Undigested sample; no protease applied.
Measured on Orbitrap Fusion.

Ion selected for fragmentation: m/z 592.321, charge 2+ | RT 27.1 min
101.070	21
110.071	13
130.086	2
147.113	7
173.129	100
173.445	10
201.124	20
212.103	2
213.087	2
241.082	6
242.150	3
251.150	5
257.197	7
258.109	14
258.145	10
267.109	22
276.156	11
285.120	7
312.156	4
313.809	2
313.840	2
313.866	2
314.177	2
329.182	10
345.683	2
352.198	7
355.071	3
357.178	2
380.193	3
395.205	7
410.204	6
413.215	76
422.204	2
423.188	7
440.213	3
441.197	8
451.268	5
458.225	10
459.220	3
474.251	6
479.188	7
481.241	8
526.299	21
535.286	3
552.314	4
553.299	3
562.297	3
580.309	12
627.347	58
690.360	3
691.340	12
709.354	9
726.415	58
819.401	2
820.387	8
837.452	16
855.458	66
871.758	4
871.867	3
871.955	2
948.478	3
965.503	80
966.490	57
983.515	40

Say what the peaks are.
[(173.129, "a2+"), (965.503, "y8-H2O+"), (413.215, "y3+"), (855.458, "y7+"), (726.415, "y6+"), (627.347, "y5+"), (966.490, "y8-NH3+"), (983.515, "y8+"), (267.109, "internal-HE"), (101.070, "imm. Q"), (526.299, "y4+"), (201.124, "b2+"), (837.452, "y7-H2O+"), (258.109, "internal-QE"), (110.071, "imm. H"), (276.156, "y2+"), (258.145, "y2-H2O+"), (329.182, "b3+"), (458.225, "b4+"), (441.197, "b4-NH3+"), (481.241, "internal-TIHE"), (352.198, "internal-TIH"), (147.113, "y1+"), (395.205, "y3-H2O+"), (451.268, "internal-VTIH"), (251.150, "internal-IH"), (312.156, "b3-NH3+"), (440.213, "b4-H2O+"), (380.193, "internal-IHE"), (242.150, "internal-LQ"), (357.178, "internal-QEV"), (314.177, "y5++"), (130.086, "y1-NH3+")]

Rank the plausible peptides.
  SLQEVTIHEK (firm)